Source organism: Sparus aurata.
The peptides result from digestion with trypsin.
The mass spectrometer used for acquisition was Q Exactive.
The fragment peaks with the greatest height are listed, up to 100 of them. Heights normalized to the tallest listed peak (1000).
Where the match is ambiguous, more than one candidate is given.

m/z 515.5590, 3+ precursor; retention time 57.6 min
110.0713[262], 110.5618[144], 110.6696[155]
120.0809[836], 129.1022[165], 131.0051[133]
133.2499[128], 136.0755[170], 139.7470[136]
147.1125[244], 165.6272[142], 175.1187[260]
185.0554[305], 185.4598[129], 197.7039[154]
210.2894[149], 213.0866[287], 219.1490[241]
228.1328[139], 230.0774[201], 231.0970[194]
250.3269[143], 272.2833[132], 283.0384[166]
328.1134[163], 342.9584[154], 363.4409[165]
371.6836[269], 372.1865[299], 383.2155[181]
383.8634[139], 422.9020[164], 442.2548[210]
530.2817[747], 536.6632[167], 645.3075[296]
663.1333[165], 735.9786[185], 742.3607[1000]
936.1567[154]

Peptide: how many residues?
13 amino acid residues.

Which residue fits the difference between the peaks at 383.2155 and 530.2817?
The peaks are 147.0662 apart, matching phenylalanine (F) with residue mass 147.0684.

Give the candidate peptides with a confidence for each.
DNTEDDIPDFHAR
Probability correct: 0.99

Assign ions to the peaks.
- 175.12: y1
- 383.22: y3
- 530.28: y4
- 645.31: y5
- 742.36: y6
- 371.68: y6++
- 230.08: b2
- 213.09: internal PD
- 231.10: internal TE
- 110.07: imm(H)
- 120.08: imm(F)

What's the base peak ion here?
It is y6 at m/z 742.3607: the last 6 residues (PDFHAR), charge 1+.